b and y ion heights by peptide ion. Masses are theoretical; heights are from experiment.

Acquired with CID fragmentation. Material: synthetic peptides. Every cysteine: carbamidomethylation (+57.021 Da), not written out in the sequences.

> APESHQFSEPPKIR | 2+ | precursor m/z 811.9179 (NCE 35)
(288.2030 2) y2
(298.1397 1) b3
(385.1718 1) b4
(399.1825 2) b7++
(416.2980 1) y3
(487.2769 1) y8++
(507.2198 1) b9++
(513.3508 3) y4
(522.2307 7) b5
(551.3062 3) y9++
(555.7462 1) b10++
(604.2725 1) b11++
(610.4035 100) y5
(619.8356 9) y10++
(650.2892 12) b6
(663.3517 22) y11++
(668.3200 1) b12++
(739.4461 10) y6
(776.3994 15) y13++
(797.3577 13) b7
(826.4781 16) y7
(884.3897 4) b8
(973.5466 32) y8
(1013.4323 52) b9
(1101.6051 19) y9
(1110.4851 2) b10
(1207.5378 1) b11
(1238.6641 5) y10
(1325.6960 3) y11
(1335.6328 1) b12
(1448.7168 2) b13
(1454.7386 2) y12

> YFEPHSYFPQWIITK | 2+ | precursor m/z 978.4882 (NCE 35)
(311.1390 4) b2
(361.2445 14) y3
(440.1816 5) b3
(443.2633 1) y7++
(474.3286 11) y4
(516.7975 1) y8++
(536.2322 1) b8++
(537.2344 1) b4
(598.3292 1) y9++
(648.7878 3) b10++
(660.4079 14) y5
(674.2933 16) b5
(710.3746 22) y11++
(741.8275 16) b11++
(761.3253 22) b6
(788.4665 4) y6
(798.3695 15) b12++
(854.9116 1) b13++
(885.5193 100) y7
(896.9565 10) y14++
(905.4354 4) b14++
(924.3887 33) b7
(1032.5876 74) y8
(1071.4570 51) b8
(1168.5098 2) b9
(1195.6510 54) y9
(1282.6830 87) y10
(1296.5684 13) b10
(1419.7419 12) y11
(1482.6477 13) b11
(1516.7947 28) y12
(1595.7318 21) b12
(1645.8373 2) y13
(1708.8158 16) b13
(1792.9058 1) y14
(1809.8635 1) b14

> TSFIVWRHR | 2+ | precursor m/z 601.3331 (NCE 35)
(175.1190 22) y1
(189.0870 2) b2
(312.1779 32) y2
(327.6828 6) y4++
(336.1554 17) b3
(377.2170 6) y5++
(433.7590 8) y6++
(445.7478 2) b7++
(449.2395 16) b4
(468.2790 8) y3
(507.2932 19) y7++
(514.2772 7) b8++
(548.3079 12) b5
(550.8093 10) y8++
(654.3583 15) y4
(734.3872 5) b6
(753.4267 16) y5
(866.5107 4) y6
(890.4883 46) b7
(1013.5792 1) y7
(1027.5472 100) b8
(1100.6112 1) y8

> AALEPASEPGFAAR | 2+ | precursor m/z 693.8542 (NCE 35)
(246.1561 1) y2
(256.1656 7) b3
(317.1932 3) y3
(374.1928 1) y7++
(385.2082 28) b4
(417.7089 1) y8++
(453.2274 1) y9++
(464.2616 1) y4
(482.2609 1) b5
(501.7538 50) y10++
(521.2831 1) y5
(553.2980 4) b6
(618.3358 41) y6
(622.8171 5) y12++
(640.3301 5) b7
(658.3357 1) y13++
(747.3784 9) y7
(769.3727 20) b8
(834.4105 11) y8
(866.4254 1) b9
(905.4476 4) y9
(923.4469 1) b10
(1002.5003 100) y10
(1070.5153 3) b11
(1131.5430 5) y11
(1141.5524 1) b12
(1212.5895 1) b13
(1244.6270 1) y12
(1315.6641 1) y13

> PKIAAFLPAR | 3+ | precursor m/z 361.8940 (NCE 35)
(113.5811 1) b2++
(123.5817 1) y2++
(170.1232 1) b3++
(172.1080 18) y3++
(175.1190 2) y1
(205.6417 1) b4++
(226.1550 2) b2
(228.6501 6) y4++
(241.1603 1) b5++
(246.1561 6) y2
(302.1843 2) y5++
(314.6945 9) b6++
(337.7029 1) y6++
(339.2391 1) b3
(343.2088 100) y3
(371.2365 32) b7++
(373.2214 1) y7++
(410.2762 1) b4
(419.7629 1) b8++
(429.7634 1) y8++
(455.2815 1) b9++
(456.2929 8) y4
(481.3133 3) b5
(493.8109 1) y9++
(603.3613 1) y5
(628.3817 9) b6
(674.3984 1) y6
(741.4658 7) b7
(745.4355 1) y7
(838.5186 1) b8